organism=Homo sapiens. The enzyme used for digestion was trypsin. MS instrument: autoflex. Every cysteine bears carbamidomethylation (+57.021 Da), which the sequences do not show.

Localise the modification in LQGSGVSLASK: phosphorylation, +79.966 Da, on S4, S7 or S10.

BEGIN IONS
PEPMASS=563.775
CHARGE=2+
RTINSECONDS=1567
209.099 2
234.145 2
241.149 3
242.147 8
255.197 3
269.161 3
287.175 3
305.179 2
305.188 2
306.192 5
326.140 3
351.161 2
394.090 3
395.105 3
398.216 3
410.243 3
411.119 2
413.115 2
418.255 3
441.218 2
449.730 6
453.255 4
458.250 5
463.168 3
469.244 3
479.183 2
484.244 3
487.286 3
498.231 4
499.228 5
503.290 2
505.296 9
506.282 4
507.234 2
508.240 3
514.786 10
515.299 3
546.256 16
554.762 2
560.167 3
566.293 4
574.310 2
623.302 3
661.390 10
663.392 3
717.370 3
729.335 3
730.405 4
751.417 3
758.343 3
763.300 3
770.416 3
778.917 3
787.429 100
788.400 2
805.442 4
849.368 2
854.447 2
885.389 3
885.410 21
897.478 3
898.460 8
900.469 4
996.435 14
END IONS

Ion evidence (y5 at 505.296 and y7 at 661.390) fits S4, not S7. y3 at 305.179, y5 at 505.296 and y7 at 661.390 will fit S4 but will not fit S10. The peptide is LQGS[Phospho]GVSLASK; the site is S4.

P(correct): 0.99
Labelled peaks:
ion	m/z
y2	234.145
b2	242.147
y3-H2O	287.175
y3	305.179
y10-H3PO4^2	458.250
y5-H2O	487.286
y10-H2O^2	498.231
y5	505.296
y10^2	507.234
precursor-H3PO4^2	514.786
y7	661.390
y8-H3PO4	730.405
y9-H3PO4	787.429
y9	885.410
y10-NH3	996.435